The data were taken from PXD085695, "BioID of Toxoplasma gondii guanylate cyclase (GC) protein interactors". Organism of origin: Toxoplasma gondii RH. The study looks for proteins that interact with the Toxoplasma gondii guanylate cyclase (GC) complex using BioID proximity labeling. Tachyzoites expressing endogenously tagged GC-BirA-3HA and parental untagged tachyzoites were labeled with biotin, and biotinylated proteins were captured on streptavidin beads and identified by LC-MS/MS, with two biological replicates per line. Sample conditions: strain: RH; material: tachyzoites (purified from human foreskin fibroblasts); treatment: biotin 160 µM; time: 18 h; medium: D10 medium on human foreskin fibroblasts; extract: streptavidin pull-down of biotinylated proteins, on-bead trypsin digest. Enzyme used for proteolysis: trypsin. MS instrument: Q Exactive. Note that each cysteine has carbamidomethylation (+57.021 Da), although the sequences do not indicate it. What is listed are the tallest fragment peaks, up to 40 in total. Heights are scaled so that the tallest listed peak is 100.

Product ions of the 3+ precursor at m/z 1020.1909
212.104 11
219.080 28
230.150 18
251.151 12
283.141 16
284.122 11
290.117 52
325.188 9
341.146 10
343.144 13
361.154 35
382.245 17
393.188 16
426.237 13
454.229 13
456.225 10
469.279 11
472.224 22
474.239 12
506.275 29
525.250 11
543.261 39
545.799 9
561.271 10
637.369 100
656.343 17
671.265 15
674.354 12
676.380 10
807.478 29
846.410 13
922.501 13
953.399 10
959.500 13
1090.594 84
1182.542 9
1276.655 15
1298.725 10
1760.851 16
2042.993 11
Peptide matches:
1) SMAALSLITKPNAPGDNTGEPADGLPASHLI 50%
2) SMAALSLITKPNAPGDNTGEPADGLPASHLL 50%
Neutral mass: 3057.551 Da
Fragment ions (best match): 212.104 internal-PN, 219.080 b2, 230.150 internal-TK, 251.151 internal-HL, 283.141 internal-PNA, 284.122 internal-GEP, 290.117 b3, 341.146 internal-APGD, 343.144 b4-H2O, 361.154 b4, 382.245 y3, 393.188 internal-PASH, 454.229 internal-PADGL, 456.225 b5-H2O, 469.279 y4, 474.239 b5, 506.275 internal-PASHL, 543.261 b6-H2O, 545.799 y11^2, 561.271 b6, 637.369 y6, 656.343 b7-H2O, 674.354 b7, 807.478 y8, 922.501 y9, 1090.594 y11, 1276.655 y13, 1298.725 b13, 1760.851 y18, 2042.993 y21